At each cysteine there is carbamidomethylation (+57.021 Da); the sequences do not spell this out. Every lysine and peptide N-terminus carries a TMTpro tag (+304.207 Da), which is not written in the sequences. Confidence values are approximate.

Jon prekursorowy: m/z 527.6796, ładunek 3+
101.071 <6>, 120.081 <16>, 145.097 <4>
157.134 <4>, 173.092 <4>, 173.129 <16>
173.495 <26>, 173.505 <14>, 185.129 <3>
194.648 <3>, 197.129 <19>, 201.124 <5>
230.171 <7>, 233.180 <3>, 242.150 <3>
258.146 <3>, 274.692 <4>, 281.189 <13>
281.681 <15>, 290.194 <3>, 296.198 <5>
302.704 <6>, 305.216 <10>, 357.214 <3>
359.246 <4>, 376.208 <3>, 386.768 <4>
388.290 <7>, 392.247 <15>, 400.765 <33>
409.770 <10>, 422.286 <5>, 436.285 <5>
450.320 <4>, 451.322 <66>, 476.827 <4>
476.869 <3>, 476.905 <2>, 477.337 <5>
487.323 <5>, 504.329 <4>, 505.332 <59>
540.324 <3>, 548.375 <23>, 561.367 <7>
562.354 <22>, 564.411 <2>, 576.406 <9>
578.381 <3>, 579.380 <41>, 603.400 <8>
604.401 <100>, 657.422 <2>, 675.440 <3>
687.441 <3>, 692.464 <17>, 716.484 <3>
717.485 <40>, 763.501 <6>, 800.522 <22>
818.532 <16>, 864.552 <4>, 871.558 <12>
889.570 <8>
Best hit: SLVLTALQK
P(correct): 99%
Molecular formula: C60[13C]14H131N13[15N]4O19 | Monoisotopic mass: 1580.0158 Da | Mass error: +0.7 ppm | Protein: Importin-4 (Ipo4, Q8VI75) | Position in protein: 82-90 | Species: Mus musculus | Precursor neutral mass: 1580.017 Da
Matched peaks:
101.071 <6> = immonium Q, 120.081 <16> = unknown, 145.097 <4> = int. TA-CO
157.134 <4> = int. AL-CO, 173.092 <4> = int. TA, 173.129 <16> = unknown
173.495 <26> = unknown, 173.505 <14> = unknown, 185.129 <3> = int. AL
194.648 <3> = unknown, 197.129 <19> = unknown, 201.124 <5> = unknown
230.171 <7> = unknown, 233.180 <3> = unknown, 242.150 <3> = int. LQ
258.146 <3> = unknown, 274.692 <4> = unknown, 281.189 <13> = unknown
281.681 <15> = y2-NH3++, 290.194 <3> = y2++, 296.198 <5> = unknown
302.704 <6> = unknown, 305.216 <10> = cleaved tag, 357.214 <3> = unknown
359.246 <4> = unknown, 376.208 <3> = unknown, 386.768 <4> = unknown
388.290 <7> = unknown, 392.247 <15> = b1, 400.765 <33> = unknown
409.770 <10> = unknown, 422.286 <5> = unknown, 436.285 <5> = unknown
450.320 <4> = unknown, 451.322 <66> = y1, 476.827 <4> = unknown
476.869 <3> = unknown, 476.905 <2> = unknown, 477.337 <5> = a2
487.323 <5> = b2-H2O, 504.329 <4> = unknown, 505.332 <59> = b2
540.324 <3> = unknown, 548.375 <23> = unknown, 561.367 <7> = y2-H2O
562.354 <22> = y2-NH3, 564.411 <2> = unknown, 576.406 <9> = a3
578.381 <3> = unknown, 579.380 <41> = y2, 603.400 <8> = unknown
604.401 <100> = b3, 657.422 <2> = unknown, 675.440 <3> = y3-NH3
687.441 <3> = unknown, 692.464 <17> = y3, 716.484 <3> = unknown
717.485 <40> = b4, 763.501 <6> = y4, 800.522 <22> = b5-H2O
818.532 <16> = b5, 864.552 <4> = y5, 871.558 <12> = b6-H2O
889.570 <8> = b6

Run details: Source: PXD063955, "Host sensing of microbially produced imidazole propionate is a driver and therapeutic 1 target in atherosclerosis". Sample species: Mus musculus. Enzyme used for proteolysis: trypsin. The measurements used Orbitrap Fusion as the mass spectrometer and HCD for fragmentation.